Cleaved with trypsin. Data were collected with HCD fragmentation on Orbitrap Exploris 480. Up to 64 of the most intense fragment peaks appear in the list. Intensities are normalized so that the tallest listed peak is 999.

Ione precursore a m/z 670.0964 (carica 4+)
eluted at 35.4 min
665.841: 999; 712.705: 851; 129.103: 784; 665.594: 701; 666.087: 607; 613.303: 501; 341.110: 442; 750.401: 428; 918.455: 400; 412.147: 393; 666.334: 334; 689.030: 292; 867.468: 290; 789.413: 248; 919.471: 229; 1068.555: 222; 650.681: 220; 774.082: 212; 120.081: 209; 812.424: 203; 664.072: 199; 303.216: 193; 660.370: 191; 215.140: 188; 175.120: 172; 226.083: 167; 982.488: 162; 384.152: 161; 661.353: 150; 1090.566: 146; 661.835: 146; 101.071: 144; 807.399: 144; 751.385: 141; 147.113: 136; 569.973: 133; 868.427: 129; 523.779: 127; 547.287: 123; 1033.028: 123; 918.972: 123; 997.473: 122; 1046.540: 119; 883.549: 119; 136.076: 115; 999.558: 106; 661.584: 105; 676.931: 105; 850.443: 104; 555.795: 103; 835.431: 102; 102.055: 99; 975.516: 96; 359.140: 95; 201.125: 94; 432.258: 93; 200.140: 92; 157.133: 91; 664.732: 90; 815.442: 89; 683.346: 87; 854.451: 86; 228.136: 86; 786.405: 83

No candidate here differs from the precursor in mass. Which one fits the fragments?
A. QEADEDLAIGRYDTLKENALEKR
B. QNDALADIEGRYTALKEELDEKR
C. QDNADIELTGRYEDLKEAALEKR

Option B. In terms of matched b and y ions, the counts are 4 for A, 23 for B and 6 for C.

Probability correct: 99%
Fragment ions: 101.07 = a1, 102.06 = imm E, 136.08 = imm Y, 175.12 = y1, 226.08 = b2-NH3, 303.22 = y2, 341.11 = b3-NH3, 412.15 = b4-NH3, 432.26 = y3, 523.78 = y8++, 547.29 = y4, 569.97 = y14+++, 613.30 = b6, 650.68 = y16+++, 660.37 = y5, 665.59 = p-H2O++++, 665.84 = p-NH3++++, 666.09 = p-NH3++++ isotope, 666.33 = p-NH3++++ 2nd isotope, 689.03 = y17+++, 712.71 = y18+++, 750.40 = y19+++, 774.08 = y20+++, 789.41 = y6, 807.40 = b15-H2O++, 812.42 = y21+++, 850.44 = y22+++, 854.45 = y14++, 918.46 = y7, 918.97 = y15++, 919.47 = y15++ isotope, 975.52 = y16++, 1033.03 = y17++, 1046.54 = y8, 1068.56 = y18++